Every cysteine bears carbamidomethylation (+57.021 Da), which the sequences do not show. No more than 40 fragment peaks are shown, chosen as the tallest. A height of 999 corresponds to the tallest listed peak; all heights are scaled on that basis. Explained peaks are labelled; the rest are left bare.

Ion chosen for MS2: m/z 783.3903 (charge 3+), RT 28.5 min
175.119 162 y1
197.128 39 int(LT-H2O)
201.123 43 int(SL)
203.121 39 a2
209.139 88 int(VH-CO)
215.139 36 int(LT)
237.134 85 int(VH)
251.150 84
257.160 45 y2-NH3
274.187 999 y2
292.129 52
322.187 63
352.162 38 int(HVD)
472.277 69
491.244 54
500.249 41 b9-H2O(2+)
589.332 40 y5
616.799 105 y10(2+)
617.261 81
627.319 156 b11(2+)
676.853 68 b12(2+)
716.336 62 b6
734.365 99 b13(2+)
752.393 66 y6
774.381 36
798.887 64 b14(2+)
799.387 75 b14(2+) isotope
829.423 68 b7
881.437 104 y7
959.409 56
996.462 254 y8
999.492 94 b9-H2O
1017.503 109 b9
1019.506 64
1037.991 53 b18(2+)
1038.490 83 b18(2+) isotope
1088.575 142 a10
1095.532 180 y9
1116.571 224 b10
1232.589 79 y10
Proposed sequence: MVRDDVLTSVHVDEYSLDVR (confident)
PTMs: none | Calculated mass: 2347.1478 Da | Precursor mass error: +0.5 ppm | Backbone bonds with an ion: 11 of 19 | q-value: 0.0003 | Observed mass: 2347.149 Da | Order not shown by the fragments: M1-V6, T8-S9, S16-D18

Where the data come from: Peptides were generated by digestion with trypsin. How were the spectra acquired? On Q Exactive, using HCD.